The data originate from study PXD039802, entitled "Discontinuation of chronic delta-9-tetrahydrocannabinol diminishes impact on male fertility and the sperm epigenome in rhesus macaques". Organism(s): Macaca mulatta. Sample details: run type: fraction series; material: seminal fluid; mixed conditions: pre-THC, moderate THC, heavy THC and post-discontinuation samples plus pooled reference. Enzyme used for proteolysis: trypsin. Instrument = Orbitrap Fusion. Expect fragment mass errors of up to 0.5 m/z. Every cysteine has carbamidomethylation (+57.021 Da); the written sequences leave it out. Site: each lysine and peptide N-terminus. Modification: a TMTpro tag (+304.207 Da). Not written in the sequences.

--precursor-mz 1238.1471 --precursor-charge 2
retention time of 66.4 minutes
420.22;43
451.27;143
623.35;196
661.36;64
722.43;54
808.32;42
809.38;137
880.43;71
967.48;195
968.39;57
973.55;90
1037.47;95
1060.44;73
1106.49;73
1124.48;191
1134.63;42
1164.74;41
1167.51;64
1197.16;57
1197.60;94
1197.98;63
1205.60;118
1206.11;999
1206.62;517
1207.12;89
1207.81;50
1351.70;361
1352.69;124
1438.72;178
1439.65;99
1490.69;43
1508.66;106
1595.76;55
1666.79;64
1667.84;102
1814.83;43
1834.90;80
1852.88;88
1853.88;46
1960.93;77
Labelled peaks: b1 = 420.22; y1 = 451.27; y3 = 623.35; b3 = 661.36; y4 = 722.43; b4 = 808.32; y5 = 809.38; y6 = 880.43; y7 = 967.48; y7 iso1 = 968.39; b6 = 1037.47; b7-H2O = 1106.49; b7 = 1124.48; y9 = 1167.51; y11 = 1351.70; y11 iso1 = 1352.69; y12 = 1438.72; y12 iso1 = 1439.65; b11-H2O = 1490.69; b11 = 1508.66; b12 = 1595.76; b13 = 1666.79; y14 = 1667.84; y15 = 1814.83; b15-H2O = 1834.90; b15 = 1852.88; b15 iso1 = 1853.88
ID: DIQM(+15.99)TQSPSSLSASVGDK
How sure: confident, 99%
Modifications: oxidation on M4
Calculated mass: 2474.2820 Da
Precursor mass error: -0.9 ppm
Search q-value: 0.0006